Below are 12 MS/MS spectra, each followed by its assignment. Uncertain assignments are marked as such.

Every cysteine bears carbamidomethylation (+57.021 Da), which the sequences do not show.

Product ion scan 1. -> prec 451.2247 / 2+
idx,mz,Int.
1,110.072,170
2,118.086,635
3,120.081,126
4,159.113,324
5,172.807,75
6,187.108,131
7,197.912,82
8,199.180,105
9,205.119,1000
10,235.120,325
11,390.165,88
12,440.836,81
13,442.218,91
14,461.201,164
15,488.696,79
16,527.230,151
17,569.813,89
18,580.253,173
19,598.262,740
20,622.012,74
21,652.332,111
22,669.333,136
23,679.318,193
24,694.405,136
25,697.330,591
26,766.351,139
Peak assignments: y1 +V = 118.09, y2 +S = 205.12, b2 +HP = 235.12, b4 +EY = 527.23, b5 +A = 598.26, b6 +V = 697.33, y2-H2O = 187.11, b5-H2O = 580.25, b6-H2O = 679.32, b7-H2O = 766.35, a6 = 669.33, parent-H2O++ = 442.22, internal PEY = 390.17, internal PEYA = 461.20, immonium H = 110.07
Hits: {"HPEYAVSV": "firm"}
Formula: C41H60N10O13
Calculated monoisotopic mass: 900.4341 Da
Share of listed intensity explained: 79%

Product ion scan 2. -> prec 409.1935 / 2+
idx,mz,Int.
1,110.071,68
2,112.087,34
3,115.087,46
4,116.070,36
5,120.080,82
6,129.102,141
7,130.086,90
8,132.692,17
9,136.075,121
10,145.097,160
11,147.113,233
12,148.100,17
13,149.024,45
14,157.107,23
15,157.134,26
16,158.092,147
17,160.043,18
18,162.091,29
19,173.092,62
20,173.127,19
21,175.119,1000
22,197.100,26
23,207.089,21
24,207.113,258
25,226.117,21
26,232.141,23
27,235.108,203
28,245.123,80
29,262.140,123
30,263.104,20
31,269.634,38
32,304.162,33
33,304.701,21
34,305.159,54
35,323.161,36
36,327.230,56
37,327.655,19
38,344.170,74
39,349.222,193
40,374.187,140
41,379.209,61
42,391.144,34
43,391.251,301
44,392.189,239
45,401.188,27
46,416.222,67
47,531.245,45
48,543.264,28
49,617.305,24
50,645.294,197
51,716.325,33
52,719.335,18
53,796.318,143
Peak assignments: y1 +R = 175.12, y4 +SGP = 416.22, y5 +D = 531.25, y6 +N = 645.29, y7 +A = 716.33, b2 +TA = 173.09, y1-H2O = 157.11, y1-NH3 = 158.09, a2 = 145.10, immonium R-NH3 = 112.09
Hits: {"TANDSGPR": "firm"}
Formula: C31H52N12O14
Calculated monoisotopic mass: 816.3726 Da
Share of listed intensity explained: 35%

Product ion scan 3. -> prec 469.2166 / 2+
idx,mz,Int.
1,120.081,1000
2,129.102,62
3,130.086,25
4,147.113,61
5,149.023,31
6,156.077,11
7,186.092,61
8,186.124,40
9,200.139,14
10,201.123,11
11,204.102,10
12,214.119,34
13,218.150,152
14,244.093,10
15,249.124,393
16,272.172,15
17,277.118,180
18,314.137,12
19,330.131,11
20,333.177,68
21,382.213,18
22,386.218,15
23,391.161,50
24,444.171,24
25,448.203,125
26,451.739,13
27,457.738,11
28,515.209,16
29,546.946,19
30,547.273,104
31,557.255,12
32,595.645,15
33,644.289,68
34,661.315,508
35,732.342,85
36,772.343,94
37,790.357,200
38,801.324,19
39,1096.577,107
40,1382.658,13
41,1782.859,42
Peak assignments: y1 +K = 147.11, y2 +A = 218.15, y3 +D = 333.18, y4 +D = 448.20, y5 +V = 547.27, y6 +N = 661.32, y7 +E = 790.36, b2 +FE = 277.12, b3 +N = 391.16, y1-H2O = 129.10, y1-NH3 = 130.09, y2-H2O = 200.14, y2-NH3 = 201.12, y6-NH3 = 644.29, y7-H2O = 772.34, a2 = 249.12, internal NV-CO = 186.12, internal NV = 214.12, internal EN = 244.09, internal VDD = 330.13, internal NVDD = 444.17, immonium F = 120.08
Hits: {"FENVDDAK": "firm"}
Formula: C40H60N10O16
Calculated monoisotopic mass: 936.4189 Da
Share of listed intensity explained: 86%

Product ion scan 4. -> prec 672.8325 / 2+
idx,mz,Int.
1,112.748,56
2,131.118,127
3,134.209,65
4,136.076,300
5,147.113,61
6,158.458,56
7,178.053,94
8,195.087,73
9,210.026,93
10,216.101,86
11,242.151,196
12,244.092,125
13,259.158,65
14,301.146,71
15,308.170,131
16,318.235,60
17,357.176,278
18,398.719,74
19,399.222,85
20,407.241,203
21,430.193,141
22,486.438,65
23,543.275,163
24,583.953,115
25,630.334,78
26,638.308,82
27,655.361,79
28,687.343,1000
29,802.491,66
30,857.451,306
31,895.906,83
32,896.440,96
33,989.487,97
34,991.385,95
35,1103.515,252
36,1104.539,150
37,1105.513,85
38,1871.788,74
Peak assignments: y7 = 687.34, y9 +GL = 857.45, y11 +DM = 1103.52, b2 +LQ = 242.15, b3 +D = 357.18
Hits: {"LQDMGLPTGAEGR": "good"}
Formula: C55H93N17O20S
Calculated monoisotopic mass: 1343.6503 Da
Share of listed intensity explained: 38%

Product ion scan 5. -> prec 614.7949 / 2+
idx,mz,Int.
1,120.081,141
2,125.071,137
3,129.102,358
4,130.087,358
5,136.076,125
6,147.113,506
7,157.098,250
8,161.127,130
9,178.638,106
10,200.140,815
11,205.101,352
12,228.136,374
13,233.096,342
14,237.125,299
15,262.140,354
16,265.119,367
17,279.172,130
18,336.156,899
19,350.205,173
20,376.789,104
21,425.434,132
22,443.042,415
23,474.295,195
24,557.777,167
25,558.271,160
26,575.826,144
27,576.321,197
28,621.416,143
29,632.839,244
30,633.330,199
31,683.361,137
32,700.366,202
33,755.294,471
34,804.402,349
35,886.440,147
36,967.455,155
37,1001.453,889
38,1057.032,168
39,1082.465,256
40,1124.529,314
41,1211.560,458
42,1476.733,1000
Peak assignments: y1 +K = 147.11, y2 +D = 262.14, y4 +VL = 474.30, y7 +FQD[+21.9819] = 886.44, y8 +D = 1001.45, y9++ +L = 557.78, b2 +NL = 228.14, b6 = 755.29, b8 +VL = 967.46, b9 +D = 1082.47, y1-H2O = 129.10, y1-NH3 = 130.09, a2 = 200.14, immonium F = 120.08
Hits: {"NLDFQDVLDK + a sodium ion in place of a proton (+21.982 Da) (site open)": "good"}

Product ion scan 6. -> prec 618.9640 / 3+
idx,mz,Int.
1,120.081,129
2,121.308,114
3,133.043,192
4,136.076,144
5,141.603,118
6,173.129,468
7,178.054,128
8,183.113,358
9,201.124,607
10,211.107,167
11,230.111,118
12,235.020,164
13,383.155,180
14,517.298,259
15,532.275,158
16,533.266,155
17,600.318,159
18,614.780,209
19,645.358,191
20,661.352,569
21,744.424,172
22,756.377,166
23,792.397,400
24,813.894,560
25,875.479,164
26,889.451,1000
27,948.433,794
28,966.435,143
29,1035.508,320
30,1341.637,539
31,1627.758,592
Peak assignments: y5 = 517.30, y7 +GS = 661.35, y8 +M = 792.40, y9 +P = 889.45, y12++ +TSE[+21.9819] = 614.78, y13 +L = 1341.64, y15++ +GL = 756.38, y16++ +D = 813.89, b9 = 966.44, b2-H2O = 211.11, b4-H2O = 383.16, b9-H2O = 948.43, a2 = 201.12
Hits: {"EVDGLLTSEPMGSPVSSK with a sodium ion in place of a proton (+21.982 Da); the site is not settled": "tentative"}

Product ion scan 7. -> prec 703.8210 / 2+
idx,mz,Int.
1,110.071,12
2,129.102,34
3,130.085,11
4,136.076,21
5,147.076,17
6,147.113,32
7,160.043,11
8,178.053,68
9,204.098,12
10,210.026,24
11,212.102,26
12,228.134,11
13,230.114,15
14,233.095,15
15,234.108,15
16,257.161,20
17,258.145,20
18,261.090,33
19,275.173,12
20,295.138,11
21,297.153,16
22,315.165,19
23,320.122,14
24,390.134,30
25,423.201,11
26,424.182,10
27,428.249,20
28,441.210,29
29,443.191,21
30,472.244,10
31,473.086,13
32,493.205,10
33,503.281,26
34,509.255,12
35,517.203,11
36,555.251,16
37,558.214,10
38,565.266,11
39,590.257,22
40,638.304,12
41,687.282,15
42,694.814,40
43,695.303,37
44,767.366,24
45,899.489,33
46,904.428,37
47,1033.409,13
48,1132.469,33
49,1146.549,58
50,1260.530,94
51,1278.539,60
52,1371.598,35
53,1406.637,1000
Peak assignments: y1 +K = 147.11, y2 +Q = 275.17, y6 = 767.37, y7 +H = 904.43, y8++ +L = 509.26, y9 +E = 1146.55, y10++ +E = 638.30, b2 +ME = 261.09, b3 +E = 390.13, b8 = 1033.41, b8++ = 517.20, b9 +V = 1132.47, b10 +Q = 1260.53, y1-H2O = 129.10, y1-NH3 = 130.09, y2-H2O = 257.16, y2-NH3 = 258.15, y9-NH3++ = 565.27, a2 = 233.10, parent-H2O++ = 694.81, parent-NH3++ = 695.30, parent = 1406.64, internal NQE[+21.9819]V = 493.21, immonium H = 110.07
Hits: {"MEELHNQEVQK + a sodium ion in place of a proton (+21.982 Da) (site open)": "good"}

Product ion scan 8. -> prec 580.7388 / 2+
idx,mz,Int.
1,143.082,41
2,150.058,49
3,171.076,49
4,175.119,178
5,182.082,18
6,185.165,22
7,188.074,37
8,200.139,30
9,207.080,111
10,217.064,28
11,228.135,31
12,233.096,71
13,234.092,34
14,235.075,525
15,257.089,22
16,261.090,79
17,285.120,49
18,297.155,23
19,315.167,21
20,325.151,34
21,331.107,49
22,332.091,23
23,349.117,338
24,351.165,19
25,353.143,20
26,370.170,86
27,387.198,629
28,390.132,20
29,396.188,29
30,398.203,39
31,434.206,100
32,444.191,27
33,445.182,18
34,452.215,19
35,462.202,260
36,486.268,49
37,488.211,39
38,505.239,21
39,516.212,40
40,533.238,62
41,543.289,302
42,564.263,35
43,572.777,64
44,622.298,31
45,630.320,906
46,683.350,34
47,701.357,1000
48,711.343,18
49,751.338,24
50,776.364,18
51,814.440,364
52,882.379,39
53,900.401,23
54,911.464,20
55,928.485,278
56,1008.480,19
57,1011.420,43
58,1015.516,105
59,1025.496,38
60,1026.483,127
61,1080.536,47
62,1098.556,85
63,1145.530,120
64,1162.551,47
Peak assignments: y1 +M = 150.06, b2 +ME = 261.09, b3 +E = 390.13, b7 = 882.38, b8 +E = 1011.42, a2 = 233.10
Hits: {"MEELHNQEM": "speculative"}

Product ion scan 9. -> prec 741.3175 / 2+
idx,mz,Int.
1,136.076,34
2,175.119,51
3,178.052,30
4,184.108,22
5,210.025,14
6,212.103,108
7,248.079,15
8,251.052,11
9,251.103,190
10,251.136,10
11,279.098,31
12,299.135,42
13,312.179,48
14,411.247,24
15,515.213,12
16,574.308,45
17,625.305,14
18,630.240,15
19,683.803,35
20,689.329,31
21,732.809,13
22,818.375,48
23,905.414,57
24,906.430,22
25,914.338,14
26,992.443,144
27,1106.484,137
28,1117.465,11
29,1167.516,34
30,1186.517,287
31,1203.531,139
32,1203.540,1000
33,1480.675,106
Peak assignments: y1 +R = 175.12, y2 +H = 312.18, y3 +V = 411.25, y4 +Y = 574.31, y5 +D = 689.33, y6 +E = 818.38, y7 +S = 905.41, y8 +S = 992.44, y9 +N = 1106.48, y10 +P = 1203.54, y11++ +Y = 683.80, b2 +DY = 279.10, y10-NH3 = 1186.52, a2 = 251.10, parent-NH3++ = 732.81, internal PN-CO = 184.11, internal PN = 212.10, internal PNS = 299.14, internal PNSSE = 515.21, internal PNSSED = 630.24, immonium Y = 136.08
Hits: {"DYPNSSEDYVHR": "firm"}
Formula: C63H88N18O24
Calculated monoisotopic mass: 1480.6219 Da
Share of listed intensity explained: 85%

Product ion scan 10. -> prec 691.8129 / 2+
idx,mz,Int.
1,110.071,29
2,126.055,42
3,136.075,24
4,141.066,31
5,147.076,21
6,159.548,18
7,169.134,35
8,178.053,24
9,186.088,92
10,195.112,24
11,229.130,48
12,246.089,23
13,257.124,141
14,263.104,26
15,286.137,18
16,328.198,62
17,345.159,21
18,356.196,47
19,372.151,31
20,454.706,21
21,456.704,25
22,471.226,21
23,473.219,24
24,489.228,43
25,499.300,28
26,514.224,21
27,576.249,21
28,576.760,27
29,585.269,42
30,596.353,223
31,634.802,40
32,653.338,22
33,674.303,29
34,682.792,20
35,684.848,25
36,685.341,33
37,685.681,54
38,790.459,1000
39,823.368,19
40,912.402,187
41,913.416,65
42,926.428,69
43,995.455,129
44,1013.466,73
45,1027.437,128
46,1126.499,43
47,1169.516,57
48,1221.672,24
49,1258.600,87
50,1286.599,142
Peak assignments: y9 = 912.40, y9++ = 456.70, y10 +D = 1027.44, y10++ = 514.22, y11 +V = 1126.50, y13++ +AA = 634.80, b3 +GGA = 186.09, b4 +A = 257.12, b5 +V = 356.20, b6 +D = 471.23, a4 = 229.13, a5 = 328.20, immonium H = 110.07
Hits: {"GGAAVDPDSGLEHSA": "fair"}

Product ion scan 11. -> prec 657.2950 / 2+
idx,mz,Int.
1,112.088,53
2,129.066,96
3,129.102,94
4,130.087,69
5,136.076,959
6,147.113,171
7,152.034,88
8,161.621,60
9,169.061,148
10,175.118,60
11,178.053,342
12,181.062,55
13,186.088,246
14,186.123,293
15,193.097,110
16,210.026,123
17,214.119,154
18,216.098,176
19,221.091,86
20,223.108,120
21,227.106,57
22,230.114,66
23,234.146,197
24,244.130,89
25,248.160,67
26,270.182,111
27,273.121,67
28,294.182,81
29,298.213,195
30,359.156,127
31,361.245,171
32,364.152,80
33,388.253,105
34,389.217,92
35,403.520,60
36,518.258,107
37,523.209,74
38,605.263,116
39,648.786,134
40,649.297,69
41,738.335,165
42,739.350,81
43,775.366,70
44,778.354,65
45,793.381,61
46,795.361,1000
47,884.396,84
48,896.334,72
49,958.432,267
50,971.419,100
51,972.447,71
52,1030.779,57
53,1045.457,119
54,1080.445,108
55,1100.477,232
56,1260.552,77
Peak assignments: y1 +K = 147.11, y2 +S = 234.15, y8 = 884.40, y9 +S = 971.42, y10 +E = 1100.48, b2 +NV = 214.12, b8 = 896.33, b10 +LA = 1080.45, y1-H2O = 129.10, y1-NH3 = 130.09, a2 = 186.12, parent-NH3++ = 648.79
Hits: {"NVESGEEELASK with a sodium ion in place of a proton (+21.982 Da); the site is not settled": "good"}

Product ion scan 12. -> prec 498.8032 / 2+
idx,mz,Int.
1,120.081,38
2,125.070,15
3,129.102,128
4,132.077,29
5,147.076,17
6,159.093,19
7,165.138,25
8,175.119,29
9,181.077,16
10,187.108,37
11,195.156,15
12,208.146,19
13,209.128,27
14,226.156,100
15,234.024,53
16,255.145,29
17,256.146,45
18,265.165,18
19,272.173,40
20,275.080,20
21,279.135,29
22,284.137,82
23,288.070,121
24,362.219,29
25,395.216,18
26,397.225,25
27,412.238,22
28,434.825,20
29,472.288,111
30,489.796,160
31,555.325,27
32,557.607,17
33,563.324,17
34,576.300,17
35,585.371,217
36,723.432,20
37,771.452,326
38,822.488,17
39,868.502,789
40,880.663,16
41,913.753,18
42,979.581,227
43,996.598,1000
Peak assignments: y1 +R = 175.12, y2 +P = 272.17, y4 +SL = 472.29, y5 +I = 585.37, y6 +W = 771.45, y7 +P = 868.50, b2 +KP = 226.16, b3 +W = 412.24, b7 = 822.49, y2-NH3 = 255.15, b2-H2O = 208.15, b2-NH3 = 209.13, parent-H2O++ = 489.80, parent = 996.60, internal PW-CO = 256.15, internal PW = 284.14, internal PWI = 397.23, immonium W = 159.09
Hits: {"KPWISLPR": "firm"}
Formula: C48H77N13O10
Calculated monoisotopic mass: 995.5916 Da
Share of listed intensity explained: 76%

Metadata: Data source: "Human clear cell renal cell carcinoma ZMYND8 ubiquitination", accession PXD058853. The biological source of the sample is Homo sapiens. Digestion of the proteins employed trypsin. Analysis was carried out on LTQ Orbitrap Elite. The software merged each recognised isotope cluster into one peak at charge 1.